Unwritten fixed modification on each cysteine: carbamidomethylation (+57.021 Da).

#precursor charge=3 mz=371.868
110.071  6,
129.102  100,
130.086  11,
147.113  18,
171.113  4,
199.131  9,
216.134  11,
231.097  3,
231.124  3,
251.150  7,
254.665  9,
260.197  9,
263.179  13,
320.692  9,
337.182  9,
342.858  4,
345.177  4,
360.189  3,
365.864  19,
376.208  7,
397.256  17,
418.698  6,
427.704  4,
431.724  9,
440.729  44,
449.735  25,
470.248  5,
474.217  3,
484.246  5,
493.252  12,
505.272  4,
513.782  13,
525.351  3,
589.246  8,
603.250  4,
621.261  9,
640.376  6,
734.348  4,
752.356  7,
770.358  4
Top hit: SKEEDKHLK
Certainty: almost certain, 99%
Elemental formula: C47H80N14O17
Monoisotopic mass: 1112.5826 Da
Precursor neutral mass: 1112.582 Da
Marked peaks: 110.07: immonium H, 129.10: y1-H2O, 130.09: y1-NH3, 147.11: y1, 199.13: y3++, 216.13: b2, 251.15: internal HL, 254.67: y4-NH3++, 260.20: y2, 263.18: y4++, 320.69: y5++, 342.86: y8+++, 345.18: b3, 365.86: parent-H2O+++, 376.21: y6-H2O++, 397.26: y3, 418.70: b7-H2O++, 427.70: b7++, 440.73: y7-H2O++, 449.74: y7++, 474.22: b4, 484.25: b8++, 505.27: y8-NH3++, 513.78: y8++, 525.35: y4, 589.25: b5, 640.38: y5

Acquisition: The sample is from Homo sapiens. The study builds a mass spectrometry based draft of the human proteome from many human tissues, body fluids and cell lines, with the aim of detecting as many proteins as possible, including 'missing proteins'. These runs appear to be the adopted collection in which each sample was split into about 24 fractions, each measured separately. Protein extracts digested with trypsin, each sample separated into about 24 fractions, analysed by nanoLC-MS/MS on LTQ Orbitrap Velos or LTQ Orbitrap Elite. Digested with trypsin. Tandem mass spectra were obtained by HCD.